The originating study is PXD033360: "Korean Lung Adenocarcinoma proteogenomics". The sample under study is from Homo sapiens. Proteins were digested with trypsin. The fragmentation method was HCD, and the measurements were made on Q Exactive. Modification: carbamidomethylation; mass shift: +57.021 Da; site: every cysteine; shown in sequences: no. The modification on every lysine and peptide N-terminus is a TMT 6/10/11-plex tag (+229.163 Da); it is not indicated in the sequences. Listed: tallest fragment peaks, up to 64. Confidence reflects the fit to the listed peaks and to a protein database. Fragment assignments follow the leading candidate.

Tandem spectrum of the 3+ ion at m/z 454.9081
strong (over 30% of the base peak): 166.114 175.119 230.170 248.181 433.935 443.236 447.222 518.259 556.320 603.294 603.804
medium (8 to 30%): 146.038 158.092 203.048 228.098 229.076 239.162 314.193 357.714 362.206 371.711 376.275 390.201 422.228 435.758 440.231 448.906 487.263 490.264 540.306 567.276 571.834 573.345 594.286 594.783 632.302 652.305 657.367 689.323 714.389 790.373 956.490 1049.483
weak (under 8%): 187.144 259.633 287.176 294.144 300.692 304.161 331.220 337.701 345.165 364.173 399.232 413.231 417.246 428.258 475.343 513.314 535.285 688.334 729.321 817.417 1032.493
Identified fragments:
- 175.12: y1 +R
- 331.22: y2 +R
- 166.11: y2^2+
- 573.35: y4 +IE
- 287.18: y4^2+
- 337.70: y5^2+ +T
- 487.26: y9^2+
- 390.20: b1 +C
- 447.22: b2 +G
- 518.26: b3 +A
- 632.30: b4 +N
- 689.32: b5 +G
- 790.37: b6 +T
- 1032.49: b8 +IE
- 158.09: y1-NH3
- 314.19: y2-NH3
- 443.24: y3-NH3
- 556.32: y4-NH3
- 657.37: y5-NH3
- 714.39: y6-NH3
- 956.49: y9-NH3
- 362.21: a1
- 490.26: a3
- 448.91: prec-H2O^3+
- 399.23: int(IER)
- 230.17: cleaved tag
ID: CGANGTIERR, probability 0.99
Modified residues: only the fixed ones | Theoretical neutral mass: 1361.7037 Da | Mass error: -0.9 ppm | Intensity explained: 58% | Bonds covered: 8 of 9 | Precursor neutral mass: 1361.702 Da | Order not shown by the fragments: I7-E8